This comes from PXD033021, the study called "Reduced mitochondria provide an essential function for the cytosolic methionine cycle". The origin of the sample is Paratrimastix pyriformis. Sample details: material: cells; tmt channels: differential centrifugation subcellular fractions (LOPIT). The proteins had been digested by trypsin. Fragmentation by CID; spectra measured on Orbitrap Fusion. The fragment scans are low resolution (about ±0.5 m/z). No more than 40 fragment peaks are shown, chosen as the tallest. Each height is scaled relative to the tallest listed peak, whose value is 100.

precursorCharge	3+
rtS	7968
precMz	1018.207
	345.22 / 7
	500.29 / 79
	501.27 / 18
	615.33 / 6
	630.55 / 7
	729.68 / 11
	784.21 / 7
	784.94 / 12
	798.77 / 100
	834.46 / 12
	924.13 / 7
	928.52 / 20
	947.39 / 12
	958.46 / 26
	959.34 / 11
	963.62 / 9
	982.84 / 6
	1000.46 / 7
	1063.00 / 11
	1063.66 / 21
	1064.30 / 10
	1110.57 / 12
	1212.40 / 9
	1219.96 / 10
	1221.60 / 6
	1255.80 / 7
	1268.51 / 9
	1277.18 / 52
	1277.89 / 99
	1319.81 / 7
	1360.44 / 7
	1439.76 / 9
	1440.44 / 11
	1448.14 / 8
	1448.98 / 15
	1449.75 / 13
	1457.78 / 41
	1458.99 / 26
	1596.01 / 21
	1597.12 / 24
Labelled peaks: 500.29 -> y4; 615.33 -> y5 +D; 928.52 -> y8 +ALE; 1457.78 -> y13; 729.68 -> y13++; 1212.40 -> y19++; 345.22 -> b1 +(+229.16)-D; 630.55 -> b4 +ATL; 834.46 -> b6 +GF; 1110.57 -> b8 +LY; 1596.01 -> b10 +QK(+229.16); 798.77 -> b10++; 924.13 -> b13++ +PPG; 1063.00 -> b15++ +YD; 1219.96 -> b18++ +ALE; 1277.18 -> b19++ +D; 1439.76 -> b22++ +PVE; 1221.60 -> b9-NH3; 1268.51 -> y20++ or b19-H2O++; 501.27 -> y4 13C; 1597.12 -> b10 13C
Possible peptides: {"(+229.16)-DATLGFLYQK(+229.16)PPGYDALEDPVER": "99%"}
Modified residues: a TMT 6/10/11-plex tag on the N-terminus and a TMT 6/10/11-plex tag on K10; Intensity explained: 60%; Bonds covered: 10 of 22; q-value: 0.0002; Protein: Corepressor interacting with rbpj 1 (PAPYR_8597, A0ABQ8UCQ9); Species: Paratrimastix pyriformis